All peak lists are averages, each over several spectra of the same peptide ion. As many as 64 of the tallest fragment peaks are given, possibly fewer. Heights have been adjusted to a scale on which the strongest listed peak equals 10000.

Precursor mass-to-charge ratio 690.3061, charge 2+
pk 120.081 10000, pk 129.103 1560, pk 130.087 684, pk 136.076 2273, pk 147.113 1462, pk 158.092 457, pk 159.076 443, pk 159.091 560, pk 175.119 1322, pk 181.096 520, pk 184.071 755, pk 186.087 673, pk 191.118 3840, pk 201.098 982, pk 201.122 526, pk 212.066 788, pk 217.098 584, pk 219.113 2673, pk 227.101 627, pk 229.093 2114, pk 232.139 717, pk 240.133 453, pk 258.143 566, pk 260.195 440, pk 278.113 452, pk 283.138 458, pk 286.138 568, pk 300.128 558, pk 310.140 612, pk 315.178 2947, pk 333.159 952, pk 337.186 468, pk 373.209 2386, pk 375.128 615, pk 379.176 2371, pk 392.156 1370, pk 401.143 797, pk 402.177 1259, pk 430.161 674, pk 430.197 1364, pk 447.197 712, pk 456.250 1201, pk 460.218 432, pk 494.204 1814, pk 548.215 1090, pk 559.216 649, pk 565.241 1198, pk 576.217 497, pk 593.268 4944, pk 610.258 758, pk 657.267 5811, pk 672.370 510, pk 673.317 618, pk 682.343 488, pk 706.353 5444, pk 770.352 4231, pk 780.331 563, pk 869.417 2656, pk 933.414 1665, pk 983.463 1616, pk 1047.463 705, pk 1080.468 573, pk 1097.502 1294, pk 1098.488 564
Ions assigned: 175.119 [y1 +R], 232.139 [y2 +G], 379.176 [y3 +M[+15.9949]], 494.204 [y4 +D], 657.267 [y5 +Y], 770.352 [y6 +I], 933.414 [y7 +Y], 1047.463 [y8 +N], 219.113 [b2 +FA], 333.159 [b3 +N], 447.197 [b4 +N], 610.258 [b5 +Y], 158.092 [y1-NH3], 315.178 [y3-CH4SO], 593.268 [y5-CH4SO], 706.353 [y6-CH4SO], 869.417 [y7-CH4SO], 983.463 [y8-CH4SO], 1097.502 [y9-CH4SO], 191.118 [a2], 186.087 [int AN], 201.098 [int NN-CO], 229.093 [int NN], 278.113 [int NY], 300.128 [int ANN], 392.156 [int NNY], 120.081 [immonium F], 136.076 [immonium Y], 1098.488 [y9-CH4SO iso1]
Sequences that fit:
1) FANNYIYDM[+15.9949]GR	0.99
Modifications: oxidation on M9; Formula: C61H86N16O19S; Theoretical neutral mass: 1378.5976 Da; Bonds covered: 9 of 10

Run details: Species of origin: Escherichia coli. The spectra were recorded with HCD fragmentation.